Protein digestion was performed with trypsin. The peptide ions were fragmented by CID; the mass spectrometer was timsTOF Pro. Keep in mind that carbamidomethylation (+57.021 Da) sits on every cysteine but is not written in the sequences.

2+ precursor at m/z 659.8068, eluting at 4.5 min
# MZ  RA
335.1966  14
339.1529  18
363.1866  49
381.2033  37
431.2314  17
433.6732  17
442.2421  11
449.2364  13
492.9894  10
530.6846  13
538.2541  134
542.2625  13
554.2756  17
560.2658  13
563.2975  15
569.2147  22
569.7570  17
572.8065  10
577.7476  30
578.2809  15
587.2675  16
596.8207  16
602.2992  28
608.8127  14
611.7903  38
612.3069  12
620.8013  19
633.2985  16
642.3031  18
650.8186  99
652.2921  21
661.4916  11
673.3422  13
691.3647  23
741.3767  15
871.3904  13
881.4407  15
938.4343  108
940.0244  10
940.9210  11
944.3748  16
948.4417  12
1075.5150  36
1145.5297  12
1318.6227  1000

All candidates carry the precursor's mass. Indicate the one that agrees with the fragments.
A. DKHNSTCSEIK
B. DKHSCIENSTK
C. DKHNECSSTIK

Answer: B
Matched ions (b and y): 3 for A, 7 for B and 3 for C.

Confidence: 99%
Interpreted peaks: p+ at 1318.6227, y(9)++ at 538.2541, y(8)+ at 938.4343, p-H2O++ at 650.8186, b(3)-H2O+ at 363.1866, y(9)+ at 1075.5150, b(10)-H2O++ at 577.7476, y(10)++ at 602.2992, y(6)+ at 691.3647, y(4)-H2O+ at 431.2314, y(5)+ at 578.2809, y(3)+ at 335.1966, y(4)+ at 449.2364, y(6)-H2O+ at 673.3422, y(5)-H2O+ at 560.2658